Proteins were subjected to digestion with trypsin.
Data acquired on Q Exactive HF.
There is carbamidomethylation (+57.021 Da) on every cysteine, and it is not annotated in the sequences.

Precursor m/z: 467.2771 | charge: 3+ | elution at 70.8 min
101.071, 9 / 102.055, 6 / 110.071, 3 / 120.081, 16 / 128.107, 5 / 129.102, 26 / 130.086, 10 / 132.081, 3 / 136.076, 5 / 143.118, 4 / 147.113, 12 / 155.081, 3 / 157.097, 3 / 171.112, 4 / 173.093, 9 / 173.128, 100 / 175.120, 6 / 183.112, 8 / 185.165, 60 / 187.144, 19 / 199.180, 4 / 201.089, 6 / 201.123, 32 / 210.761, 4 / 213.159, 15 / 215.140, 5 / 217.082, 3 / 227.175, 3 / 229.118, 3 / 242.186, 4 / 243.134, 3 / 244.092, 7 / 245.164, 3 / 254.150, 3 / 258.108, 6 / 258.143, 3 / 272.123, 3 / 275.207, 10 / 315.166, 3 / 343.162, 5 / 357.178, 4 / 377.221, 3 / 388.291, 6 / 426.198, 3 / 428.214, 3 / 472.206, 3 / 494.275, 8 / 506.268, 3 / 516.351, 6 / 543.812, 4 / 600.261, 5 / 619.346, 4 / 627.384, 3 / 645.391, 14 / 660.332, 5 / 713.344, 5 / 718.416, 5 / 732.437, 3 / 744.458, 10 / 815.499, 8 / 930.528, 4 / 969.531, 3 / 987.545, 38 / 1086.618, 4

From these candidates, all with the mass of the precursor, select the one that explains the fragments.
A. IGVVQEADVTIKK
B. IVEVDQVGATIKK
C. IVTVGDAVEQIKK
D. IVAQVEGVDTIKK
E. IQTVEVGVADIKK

Option: C; peptide: IVTVGDAVEQIKK. Matched b and y ion counts: 5 for A, 5 for B, 13 for C, 5 for D and 3 for E.

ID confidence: 99%
Fragment matches: immonium Q at 101.071, immonium E at 102.055, y1-H2O at 129.102, y1-NH3 at 130.086, y1 at 147.113, a2 at 185.165, b2 at 213.159, int GDA at 244.092, int TVG at 258.143, int VGD at 272.123, y2 at 275.207, int VGDA at 343.162, int VEQ at 357.178, y3 at 388.291, int AVEQ at 428.214, y9^2+ at 494.275, y4 at 516.351, y10^2+ at 543.812, y5-H2O at 627.384, y5 at 645.391, y6 at 744.458, y7 at 815.499, y8 at 930.528, y9-H2O at 969.531, y9 at 987.545, y10 at 1086.618